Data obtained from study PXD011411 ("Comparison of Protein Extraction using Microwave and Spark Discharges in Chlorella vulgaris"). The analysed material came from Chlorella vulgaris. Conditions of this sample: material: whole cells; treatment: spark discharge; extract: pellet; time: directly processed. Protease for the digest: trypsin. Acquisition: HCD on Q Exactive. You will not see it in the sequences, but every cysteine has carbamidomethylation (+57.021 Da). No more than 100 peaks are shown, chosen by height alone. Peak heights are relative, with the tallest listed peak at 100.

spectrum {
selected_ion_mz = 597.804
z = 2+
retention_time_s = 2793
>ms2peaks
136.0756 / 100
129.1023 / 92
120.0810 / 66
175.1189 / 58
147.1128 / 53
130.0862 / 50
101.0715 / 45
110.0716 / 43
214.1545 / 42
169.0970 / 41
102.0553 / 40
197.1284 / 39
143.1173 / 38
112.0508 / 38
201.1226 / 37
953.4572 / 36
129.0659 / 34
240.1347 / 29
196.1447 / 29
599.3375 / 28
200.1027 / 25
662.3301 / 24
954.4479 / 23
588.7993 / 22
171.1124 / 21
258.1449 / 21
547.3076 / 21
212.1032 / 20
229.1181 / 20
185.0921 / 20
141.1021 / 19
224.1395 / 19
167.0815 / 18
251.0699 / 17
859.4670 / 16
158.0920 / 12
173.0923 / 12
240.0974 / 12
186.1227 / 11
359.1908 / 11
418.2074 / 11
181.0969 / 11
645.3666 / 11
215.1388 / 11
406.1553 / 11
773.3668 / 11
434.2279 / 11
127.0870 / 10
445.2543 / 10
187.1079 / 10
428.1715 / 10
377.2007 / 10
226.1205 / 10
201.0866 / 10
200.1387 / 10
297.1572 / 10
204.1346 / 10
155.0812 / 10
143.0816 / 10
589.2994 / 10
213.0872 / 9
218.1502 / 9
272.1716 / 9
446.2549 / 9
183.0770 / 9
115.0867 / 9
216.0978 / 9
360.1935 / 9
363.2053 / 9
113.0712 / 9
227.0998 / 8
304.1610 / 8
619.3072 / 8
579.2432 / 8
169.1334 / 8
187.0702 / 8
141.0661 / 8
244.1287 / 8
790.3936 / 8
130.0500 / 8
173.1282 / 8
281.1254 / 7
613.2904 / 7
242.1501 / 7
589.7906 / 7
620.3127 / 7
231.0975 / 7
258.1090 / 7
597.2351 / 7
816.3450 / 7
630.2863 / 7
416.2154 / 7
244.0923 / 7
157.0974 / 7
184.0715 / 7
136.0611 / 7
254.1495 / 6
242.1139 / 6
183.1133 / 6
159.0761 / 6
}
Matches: {"QIYQDLGTEK": "99%"}
Chemical formula: C52H83N13O19
Cleavages seen: 7 of 9
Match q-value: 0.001
Protein match: UDP-glucose 6-dehydrogenase (D9Q98_001018, A0A9D4Z271)
Location: 372-381
Taxon: Chlorella vulgaris
Observed mass: 1193.593 Da
Fragment assignments: 147.1128 [y1] | 377.2007 [y3] | 434.2279 [y4] | 547.3076 [y5] | 662.3301 [y6] | 790.3936 [y7] | 953.4572 [y8] | 242.1501 [b2] | 129.1023 [y1-H2O] | 130.0862 [y1-NH3] | 258.1449 [y2-H2O] | 359.1908 [y3-H2O] | 416.2154 [y4-H2O] | 773.3668 [y7-NH3] | 224.1395 [b2-H2O] | 630.2863 [b5-H2O] | 101.0715 [a1] | 214.1545 [a2] | 588.7993 [parent-H2O 2+] | 102.0553 [immonium E] | 136.0756 [immonium Y] | 589.2994 [parent-H2O 2+ isotope]